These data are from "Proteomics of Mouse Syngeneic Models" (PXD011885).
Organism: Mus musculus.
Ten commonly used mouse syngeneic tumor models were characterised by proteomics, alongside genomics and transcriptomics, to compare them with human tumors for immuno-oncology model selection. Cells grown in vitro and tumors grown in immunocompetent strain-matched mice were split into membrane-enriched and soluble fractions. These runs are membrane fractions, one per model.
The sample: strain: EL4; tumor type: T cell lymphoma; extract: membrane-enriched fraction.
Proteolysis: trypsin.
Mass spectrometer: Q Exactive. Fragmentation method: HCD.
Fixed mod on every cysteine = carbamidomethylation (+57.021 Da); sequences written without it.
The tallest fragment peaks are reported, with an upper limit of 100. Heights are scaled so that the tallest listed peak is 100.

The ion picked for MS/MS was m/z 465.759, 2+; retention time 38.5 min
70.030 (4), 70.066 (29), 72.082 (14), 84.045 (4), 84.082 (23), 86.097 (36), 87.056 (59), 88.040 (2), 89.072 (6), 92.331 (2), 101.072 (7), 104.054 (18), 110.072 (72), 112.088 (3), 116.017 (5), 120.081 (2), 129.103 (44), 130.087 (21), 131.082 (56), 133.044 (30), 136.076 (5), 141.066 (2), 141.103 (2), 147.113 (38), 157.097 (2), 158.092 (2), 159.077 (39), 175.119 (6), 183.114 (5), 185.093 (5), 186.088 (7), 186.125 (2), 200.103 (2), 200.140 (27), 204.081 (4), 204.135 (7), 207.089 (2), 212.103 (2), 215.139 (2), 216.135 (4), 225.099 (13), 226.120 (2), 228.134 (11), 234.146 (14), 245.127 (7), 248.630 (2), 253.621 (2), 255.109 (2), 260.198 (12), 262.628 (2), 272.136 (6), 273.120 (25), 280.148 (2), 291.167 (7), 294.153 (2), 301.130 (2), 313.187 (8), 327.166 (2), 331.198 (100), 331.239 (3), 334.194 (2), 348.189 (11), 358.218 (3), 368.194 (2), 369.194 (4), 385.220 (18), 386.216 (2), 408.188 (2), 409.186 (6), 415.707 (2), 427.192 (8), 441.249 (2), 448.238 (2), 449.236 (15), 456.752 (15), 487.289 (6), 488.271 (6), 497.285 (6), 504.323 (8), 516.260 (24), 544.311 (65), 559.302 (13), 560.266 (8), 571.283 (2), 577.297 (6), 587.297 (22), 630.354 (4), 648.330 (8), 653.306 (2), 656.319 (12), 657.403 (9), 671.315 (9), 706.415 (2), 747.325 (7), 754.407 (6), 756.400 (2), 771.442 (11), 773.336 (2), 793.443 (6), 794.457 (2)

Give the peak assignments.
y1 +K at 147.11, y2 +L at 260.20, y4 +PF at 504.32, y6 +TT at 706.42, y7 +S at 793.44, b2 +HS at 225.10, b4 +TT at 427.19, b5++ +P at 262.63, b6 +F at 671.32, y1-H2O at 129.10, y1-NH3 at 130.09, y4-NH3 at 487.29, b2-H2O at 207.09, b4-H2O at 409.19, b5-H2O++ at 253.62, b6-H2O at 653.31, p-H2O++ at 456.75, imm P at 70.07, imm K-NH3 at 84.08, imm L/I at 86.10, imm H at 110.07, imm F at 120.08

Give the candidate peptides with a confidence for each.
HSTTPFLK
Conf.: confident